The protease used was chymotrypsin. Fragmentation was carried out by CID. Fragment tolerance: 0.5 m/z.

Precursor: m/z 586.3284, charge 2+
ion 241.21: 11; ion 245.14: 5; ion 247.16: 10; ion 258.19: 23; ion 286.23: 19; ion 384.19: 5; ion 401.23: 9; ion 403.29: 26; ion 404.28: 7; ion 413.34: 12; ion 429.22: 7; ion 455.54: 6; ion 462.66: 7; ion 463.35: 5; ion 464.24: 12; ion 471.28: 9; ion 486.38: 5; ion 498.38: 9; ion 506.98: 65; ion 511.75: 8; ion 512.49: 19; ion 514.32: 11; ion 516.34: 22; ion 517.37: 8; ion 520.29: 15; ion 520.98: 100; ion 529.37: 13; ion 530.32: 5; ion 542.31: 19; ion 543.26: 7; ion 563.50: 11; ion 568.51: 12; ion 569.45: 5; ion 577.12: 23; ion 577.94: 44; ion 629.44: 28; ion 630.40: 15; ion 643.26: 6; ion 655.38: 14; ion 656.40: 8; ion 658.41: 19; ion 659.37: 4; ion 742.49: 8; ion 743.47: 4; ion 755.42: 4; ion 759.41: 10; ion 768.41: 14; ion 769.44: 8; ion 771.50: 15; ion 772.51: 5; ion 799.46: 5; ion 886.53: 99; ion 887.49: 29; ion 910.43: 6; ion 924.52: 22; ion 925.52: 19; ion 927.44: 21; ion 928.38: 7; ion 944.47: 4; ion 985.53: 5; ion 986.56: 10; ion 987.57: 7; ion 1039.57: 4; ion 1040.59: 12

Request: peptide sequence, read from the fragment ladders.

The precursor has m/z 586.3284 and charge 2+, which gives a neutral mass of 1170.642 Da.

y ladder (C-terminus first), start = water + proton (19.018):
y2 245.14: +226.12 = maybe E + P, or L/I + L/I; order not shown
y4 529.37: +284.23 = maybe F + H, or H + M(+15.99), or K/Q + R; order not shown
y5 658.41: +129.04 = E
y6 771.50: +113.09 = L/I
y7 886.53: +115.03 = D
y8 985.53: +99.00 = V
Spacing between the final y ion and MH+: 186.12 = W

Reading from the N-terminal end, the b series starts at a proton (1.007):
b2 286.23: +285.22 = maybe E + R, or V + W; order not shown
b3 401.23: +115.00 = D
b4 514.32: +113.09 = L/I
b5 643.26: +128.94 = E
b6 799.46: +156.20 = R
b7 927.44: +127.98 = K/Q
b8 1040.59: +113.15 = L/I
Beyond the last b ion, up to the whole peptide (MH+, less water): 113.05 = L/I

Peptide match WVDLERQLL; calc. mass 1170.640 Da. The steps do not tell L from I or K from Q, so the letters chosen there are not shown by the ladders.

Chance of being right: 0.99
Fragment assignments: y2 (245.14); a2 (258.19); b2 (286.23); b3-NH3 (384.19); b3 (401.23); b7 2+ (464.24); a4 (486.38); b4 (514.32); b8 2+ (520.98); y4 (529.37); y4 iso1 (530.32); b5 (643.26); y5 (658.41); y5 iso1 (659.37); y6 (771.50); y6 iso1 (772.51); b6 (799.46); y7 (886.53); y7 iso1 (887.49); b7-NH3 (910.43); b7 (927.44); b7 iso1 (928.38); y8 (985.53); b8 (1040.59)